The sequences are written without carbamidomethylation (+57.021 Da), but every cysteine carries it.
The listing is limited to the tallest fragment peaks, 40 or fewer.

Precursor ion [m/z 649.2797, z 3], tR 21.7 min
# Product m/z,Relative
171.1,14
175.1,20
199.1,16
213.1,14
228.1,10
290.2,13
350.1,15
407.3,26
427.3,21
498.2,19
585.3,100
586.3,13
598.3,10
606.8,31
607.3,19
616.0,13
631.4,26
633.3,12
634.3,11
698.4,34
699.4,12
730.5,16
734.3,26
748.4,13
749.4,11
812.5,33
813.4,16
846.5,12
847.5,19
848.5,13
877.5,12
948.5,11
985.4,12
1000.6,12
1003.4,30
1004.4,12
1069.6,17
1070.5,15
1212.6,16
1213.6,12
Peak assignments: {"175.1": "y1 +R", "290.2": "y2 +D", "427.3": "y3 +H", "498.2": "y4 +A", "585.3": "y5 +S", "698.4": "y6 +I", "812.5": "y7 +N", "1000.6": "y9 +GM", "1212.6": "y11 +PD", "606.8": "y11++", "199.1": "b2 +TP", "734.3": "b7", "1003.4": "b10 +PDG", "985.4": "b10-H2O", "877.5": "b17-H2O++", "171.1": "a2", "228.1": "a3", "616.0": "b12-H2O++ or y17+++", "586.3": "y5 iso1", "699.4": "y6 iso1", "813.4": "y7 iso1", "1004.4": "b10 iso1", "1213.6": "y11 iso1"}
Top hit: TPGMTMDPDGMNISAHDR
Assignment confidence: very high, 99%
PTMs: none; Chemical formula: C77H124N24O29S3; Calculated monoisotopic mass: 1944.8128 Da; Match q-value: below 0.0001; From protein: Secreted periplasmic Zn-dependent protease (Nmar_1638, A9A1L9); Protein's organism: Nitrosopumilus maritimus; Precursor neutral mass: 1944.817 Da; Order not fixed by the main ion series: T1-P2, G3-D7, P8-D9

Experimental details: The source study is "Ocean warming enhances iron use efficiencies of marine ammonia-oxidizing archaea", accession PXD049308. This one is from Nitrosopumilus maritimus SCM1. Recorded for this sample: strain: SCM1; material: whole cells; medium: trace metal clean medium with 1 mM ammonia. The proteins underwent trypsin digestion. The peptides were measured on Orbitrap Fusion. Expect fragment mass errors of up to 0.5 m/z.